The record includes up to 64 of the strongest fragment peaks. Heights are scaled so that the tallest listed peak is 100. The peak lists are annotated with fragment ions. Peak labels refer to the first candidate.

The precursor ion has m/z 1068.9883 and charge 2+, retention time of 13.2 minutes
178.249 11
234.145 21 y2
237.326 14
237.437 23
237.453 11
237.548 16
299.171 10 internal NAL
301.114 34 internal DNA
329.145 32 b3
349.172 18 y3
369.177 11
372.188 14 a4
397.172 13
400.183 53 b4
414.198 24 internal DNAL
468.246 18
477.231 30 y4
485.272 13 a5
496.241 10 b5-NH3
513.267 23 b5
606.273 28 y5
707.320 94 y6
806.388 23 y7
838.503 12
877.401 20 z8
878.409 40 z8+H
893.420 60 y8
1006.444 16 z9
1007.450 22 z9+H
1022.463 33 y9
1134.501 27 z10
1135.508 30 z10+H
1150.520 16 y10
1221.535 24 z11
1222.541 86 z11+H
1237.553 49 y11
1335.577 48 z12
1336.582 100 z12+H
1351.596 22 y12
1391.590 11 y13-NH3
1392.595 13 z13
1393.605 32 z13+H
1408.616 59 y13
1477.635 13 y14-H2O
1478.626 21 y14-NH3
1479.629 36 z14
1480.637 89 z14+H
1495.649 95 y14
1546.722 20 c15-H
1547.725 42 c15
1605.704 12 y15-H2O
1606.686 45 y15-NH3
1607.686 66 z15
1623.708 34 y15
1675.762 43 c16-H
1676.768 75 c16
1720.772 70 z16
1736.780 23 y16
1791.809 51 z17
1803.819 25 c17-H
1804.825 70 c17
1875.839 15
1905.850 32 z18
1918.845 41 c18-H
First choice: VDNALQSGNSQESVTEQDSK as its M+1 isotope (0.90)
Calculated mass: 2134.9614 Da | Backbone bonds with an ion: 17 of 19 | Neutral mass: 2135.962 Da (M+1 peak) | Residues the ladder does not order: V1-D2, S19-K20

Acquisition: Organism: Homo sapiens. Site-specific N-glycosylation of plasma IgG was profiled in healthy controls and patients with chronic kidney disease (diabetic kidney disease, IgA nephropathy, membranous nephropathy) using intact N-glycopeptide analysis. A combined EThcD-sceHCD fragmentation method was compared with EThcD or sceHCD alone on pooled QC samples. enzyme=trypsin. The peptide ions were fragmented by EThcD; the mass spectrometer was Orbitrap Fusion Lumos.